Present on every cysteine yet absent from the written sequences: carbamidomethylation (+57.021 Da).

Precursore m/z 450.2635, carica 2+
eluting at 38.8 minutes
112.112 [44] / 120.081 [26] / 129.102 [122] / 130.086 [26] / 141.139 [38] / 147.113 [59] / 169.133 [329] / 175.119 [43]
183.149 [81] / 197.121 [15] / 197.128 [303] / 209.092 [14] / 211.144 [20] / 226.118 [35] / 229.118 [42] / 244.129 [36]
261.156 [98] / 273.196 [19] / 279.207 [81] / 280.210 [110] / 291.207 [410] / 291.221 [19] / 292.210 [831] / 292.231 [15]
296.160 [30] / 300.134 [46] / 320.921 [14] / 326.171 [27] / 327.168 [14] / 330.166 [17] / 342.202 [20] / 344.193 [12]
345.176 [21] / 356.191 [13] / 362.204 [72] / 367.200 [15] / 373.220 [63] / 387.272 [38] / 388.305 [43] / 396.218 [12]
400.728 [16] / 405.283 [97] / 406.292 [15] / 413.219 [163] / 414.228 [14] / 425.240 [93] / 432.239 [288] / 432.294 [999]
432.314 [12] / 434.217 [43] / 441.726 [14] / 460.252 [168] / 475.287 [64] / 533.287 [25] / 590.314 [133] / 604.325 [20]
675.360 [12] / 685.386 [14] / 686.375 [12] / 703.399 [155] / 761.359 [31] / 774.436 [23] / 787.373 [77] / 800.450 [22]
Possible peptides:
1. [+26.0157]-VAIDLTNK [80%]
Annotated peaks: a2 (169.13); b2 (197.13); y6 (703.40); y5 (590.31); y1-H2O (129.10); y2 (261.16); b4 (425.24); y3 (362.20); y4 (475.29); y1 (147.11); y2-NH3 (244.13); y1-NH3 (130.09); y7 (774.44); y3-NH3 (345.18); int(IDL) (342.20); int(DLT) (330.17); y6-H2O (685.39); y3-H2O (344.19); y6-NH3 (686.38)

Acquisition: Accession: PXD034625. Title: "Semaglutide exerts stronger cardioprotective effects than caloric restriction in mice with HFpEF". The biological source of the sample is Mus musculus. Recorded for this sample: material: blood plasma. Digest: trypsin. Fragmentation: HCD.